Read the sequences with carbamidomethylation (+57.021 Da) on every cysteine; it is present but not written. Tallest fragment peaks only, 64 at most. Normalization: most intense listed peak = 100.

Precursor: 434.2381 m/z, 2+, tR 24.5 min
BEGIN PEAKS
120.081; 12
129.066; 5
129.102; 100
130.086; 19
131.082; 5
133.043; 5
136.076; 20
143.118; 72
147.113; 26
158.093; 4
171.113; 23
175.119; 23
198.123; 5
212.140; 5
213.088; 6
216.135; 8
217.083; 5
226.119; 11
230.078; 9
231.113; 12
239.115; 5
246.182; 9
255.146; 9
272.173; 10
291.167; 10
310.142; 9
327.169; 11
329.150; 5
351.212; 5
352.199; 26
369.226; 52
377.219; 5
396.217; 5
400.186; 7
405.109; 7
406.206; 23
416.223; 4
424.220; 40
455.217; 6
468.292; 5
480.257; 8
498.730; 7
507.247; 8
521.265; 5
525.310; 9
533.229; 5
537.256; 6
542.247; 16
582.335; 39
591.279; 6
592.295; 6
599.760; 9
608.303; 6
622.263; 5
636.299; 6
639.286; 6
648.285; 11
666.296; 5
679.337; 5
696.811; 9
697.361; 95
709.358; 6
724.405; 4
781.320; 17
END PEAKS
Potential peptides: {"AVDGGVPPR": "99%"}
Monoisotopic mass: 866.4610 Da
Share of listed intensity explained: 42%
Bonds covered: 7 of 8
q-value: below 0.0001
Protein: Protocadherin-1 (PCDH1, Q08174)
Order taken from the database: A1-V2
Ion assignments: 143.12 -> a2; 158.09 -> y1-NH3; 171.11 -> b2; 175.12 -> y1; 230.08 -> int. DGG; 255.15 -> y2-NH3; 272.17 -> y2; 351.21 -> y3-H2O; 352.20 -> y3-NH3; 369.23 -> y3; 400.19 -> b5; 468.29 -> y4; 525.31 -> y5; 582.34 -> y6; 697.36 -> y7
Probable co-eluting peptide: ESKPPDSSKDECMVK (4+), giving 147.11 -> y1; 217.08 -> b2; 246.18 -> y2; 377.22 -> y3; 537.26 -> y4; 666.30 -> y5; 781.32 -> y6

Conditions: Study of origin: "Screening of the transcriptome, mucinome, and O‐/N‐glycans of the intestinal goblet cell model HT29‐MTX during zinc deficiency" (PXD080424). The sample is from Homo sapiens. The digestion used trypsin. For these measurements the instrument was Orbitrap Eclipse and fragmentation was done by HCD.